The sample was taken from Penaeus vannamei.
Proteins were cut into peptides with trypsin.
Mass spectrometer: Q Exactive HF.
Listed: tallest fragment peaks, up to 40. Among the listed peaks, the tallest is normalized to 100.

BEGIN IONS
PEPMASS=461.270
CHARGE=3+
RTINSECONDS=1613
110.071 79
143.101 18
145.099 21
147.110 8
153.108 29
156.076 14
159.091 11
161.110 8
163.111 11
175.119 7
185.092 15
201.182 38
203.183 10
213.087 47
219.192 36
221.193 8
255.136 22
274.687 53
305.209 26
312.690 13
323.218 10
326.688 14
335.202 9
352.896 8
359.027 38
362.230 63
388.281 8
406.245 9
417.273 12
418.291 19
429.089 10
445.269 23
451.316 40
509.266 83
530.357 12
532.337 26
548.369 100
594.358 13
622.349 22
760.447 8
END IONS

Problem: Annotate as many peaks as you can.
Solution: 451.316 = y1 +K[+304.2054]; 548.369 = y2 +P; 274.687 = y2^2+; 760.447 = y4 +PD; 362.230 = b1 +[+304.2054]-G; 509.266 = b2 +M[+15.9949]; 622.349 = b3 +L; 530.357 = y2-H2O; 445.269 = b2-CH4SO; 594.358 = a3; 305.209 = cleaved tag

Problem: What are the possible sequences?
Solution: {"[+304.2054]-GM[+15.9949]LPDPK[+304.2054]": "almost certain"}

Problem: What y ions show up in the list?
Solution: y1, y2 and y4.